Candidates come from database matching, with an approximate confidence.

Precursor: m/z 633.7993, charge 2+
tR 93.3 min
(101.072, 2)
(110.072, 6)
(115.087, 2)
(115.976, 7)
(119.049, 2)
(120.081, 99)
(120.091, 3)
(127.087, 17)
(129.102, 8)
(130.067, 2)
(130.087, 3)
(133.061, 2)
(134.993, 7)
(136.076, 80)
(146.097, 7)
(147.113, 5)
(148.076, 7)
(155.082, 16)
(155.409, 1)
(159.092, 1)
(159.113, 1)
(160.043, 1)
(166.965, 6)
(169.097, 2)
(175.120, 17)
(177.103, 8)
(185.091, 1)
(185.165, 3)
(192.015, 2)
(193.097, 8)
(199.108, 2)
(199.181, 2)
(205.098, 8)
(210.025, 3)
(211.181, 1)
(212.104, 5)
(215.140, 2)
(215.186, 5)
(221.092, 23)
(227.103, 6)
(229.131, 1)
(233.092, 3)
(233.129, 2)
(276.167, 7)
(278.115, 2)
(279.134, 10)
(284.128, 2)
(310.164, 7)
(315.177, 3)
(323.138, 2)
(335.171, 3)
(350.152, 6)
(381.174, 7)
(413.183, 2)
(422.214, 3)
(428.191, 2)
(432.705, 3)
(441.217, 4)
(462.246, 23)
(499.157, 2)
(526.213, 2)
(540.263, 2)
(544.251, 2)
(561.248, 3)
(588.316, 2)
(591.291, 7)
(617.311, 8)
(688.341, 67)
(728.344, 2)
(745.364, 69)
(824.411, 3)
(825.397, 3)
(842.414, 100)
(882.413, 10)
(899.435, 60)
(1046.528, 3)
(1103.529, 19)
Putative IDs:
#1 YGFGPGPEWTR (very high, 99%)
Mods: none; Calculated monoisotopic mass: 1265.5829 Da; Intensity explained: 81%; Backbone bonds with an ion: 10 of 10; Precursor neutral mass: 1265.584 Da
Peak assignments: 842.414 y7; 120.081 immonium F; 136.076 immonium Y; 745.364 y6; 688.341 y5; 899.435 y8; 462.246 y3; 221.092 b2; 1103.529 y10; 127.087 internal GP-CO; 175.120 y1; 155.082 internal GP; 882.413 y8-NH3; 205.098 internal GF; 177.103 internal GF-CO; 193.097 a2; 591.291 y4; 276.167 y2; 381.174 internal PGPE; 350.152 b3-H2O; 227.103 internal PE; 212.104 internal GPG; 441.217 y8-H2O 2+; 825.397 y7-NH3; 561.248 b6-H2O; 824.411 y7-H2O; 413.183 internal PEW; 728.344 y6-NH3; 199.108 internal PE-CO; 159.092 immonium W

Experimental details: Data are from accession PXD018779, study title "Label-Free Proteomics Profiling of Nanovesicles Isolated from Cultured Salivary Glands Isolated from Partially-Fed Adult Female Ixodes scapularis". Material from Ixodes scapularis was analysed. Conditions of this sample: material: salivary gland extracellular vesicles; time: partially fed adult female, 24 hours ex vivo culture; medium: L15C300 vesicle-free medium; extract: sucrose gradient vesicle fraction. Digested with trypsin. The measurements were made on Q Exactive HF.